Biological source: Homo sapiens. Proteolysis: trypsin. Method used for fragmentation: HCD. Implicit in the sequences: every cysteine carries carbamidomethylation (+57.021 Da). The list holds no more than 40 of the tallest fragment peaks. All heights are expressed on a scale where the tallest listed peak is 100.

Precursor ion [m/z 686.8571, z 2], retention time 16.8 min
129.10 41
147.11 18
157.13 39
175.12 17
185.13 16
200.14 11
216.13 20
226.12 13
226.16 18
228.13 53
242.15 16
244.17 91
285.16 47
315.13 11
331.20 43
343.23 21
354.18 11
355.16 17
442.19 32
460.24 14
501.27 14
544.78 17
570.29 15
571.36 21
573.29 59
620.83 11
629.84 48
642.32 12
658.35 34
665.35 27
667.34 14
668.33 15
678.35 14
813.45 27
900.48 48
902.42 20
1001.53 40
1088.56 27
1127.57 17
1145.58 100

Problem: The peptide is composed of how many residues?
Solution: Number of residues: 13.

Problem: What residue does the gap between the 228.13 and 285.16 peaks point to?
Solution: The gap equals 57.03 and corresponds to glycine (G), which has a residue mass of 57.02.

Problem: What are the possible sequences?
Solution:
1) [Carbamyl]-AIGSTSKPQESPK [0.99]

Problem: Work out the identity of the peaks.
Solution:
y11 1145.58
y2 244.17
y11 2+ 573.29
b2 228.13
y8 900.48
y12 2+ 629.84
b3 285.16
y3 331.20
y1-H2O 129.10
y9 1001.53
internal PQES 442.19
y10 1088.56
y7 813.45
internal SK 216.13
y1 147.11
y2-H2O 226.16
y10 2+ 544.78
internal PQE 355.16
y11-H2O 1127.57
y5-H2O 570.29
y4 460.24
prec-NH3 2+ 678.35
y9 2+ 501.27
y6-H2O 667.34
internal PQ 226.12
a2 200.14
y12-H2O 2+ 620.83
b4-H2O 354.18